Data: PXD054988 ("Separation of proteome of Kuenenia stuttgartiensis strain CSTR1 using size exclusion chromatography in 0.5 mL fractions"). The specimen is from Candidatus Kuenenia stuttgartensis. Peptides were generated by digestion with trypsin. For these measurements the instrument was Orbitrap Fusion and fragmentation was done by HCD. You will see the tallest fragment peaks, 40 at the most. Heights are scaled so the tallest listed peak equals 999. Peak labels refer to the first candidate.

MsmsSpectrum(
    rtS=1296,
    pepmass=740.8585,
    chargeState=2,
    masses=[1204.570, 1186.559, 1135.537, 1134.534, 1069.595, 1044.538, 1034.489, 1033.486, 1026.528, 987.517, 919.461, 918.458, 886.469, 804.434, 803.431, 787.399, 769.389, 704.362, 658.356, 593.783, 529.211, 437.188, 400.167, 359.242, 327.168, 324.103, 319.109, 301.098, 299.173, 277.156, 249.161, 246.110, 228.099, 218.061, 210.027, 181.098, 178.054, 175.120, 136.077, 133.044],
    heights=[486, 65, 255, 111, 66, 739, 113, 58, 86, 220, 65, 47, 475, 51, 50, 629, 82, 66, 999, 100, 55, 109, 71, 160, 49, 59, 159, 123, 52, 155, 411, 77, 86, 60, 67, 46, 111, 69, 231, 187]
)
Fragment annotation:
175.12 → y1
359.24 → y3
658.36 → y6
787.40 → y7
886.47 → y8
987.52 → y9
1044.54 → y10
1204.57 → y11
277.16 → b2
437.19 → b3
769.39 → y7-H2O
1026.53 → y10-H2O
1186.56 → y11-H2O
593.78 → y11-H2O^2
249.16 → a2
218.06 → int(C[+57.0215]G)
301.10 → int(C[+57.0215]GT-H2O)
319.11 → int(C[+57.0215]GT)
324.10 → int(YC[+57.0215])
133.04 → immonium C(cam)
136.08 → immonium Y
Ranked matches:
1. LYC[+57.0215]GTVEPSDALR (confident, 99%)
Mods: carbamidomethylation on C3
Calculated mass: 1479.7028 Da
Precursor mass error: -0.2 ppm
Cleavages seen: 8 of 12
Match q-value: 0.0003
Protein: Pre-heme d1 synthase (moaA, Q1Q045)
Residues whose order the peaks leave open: L1-Y2, P8-D10, A11-L12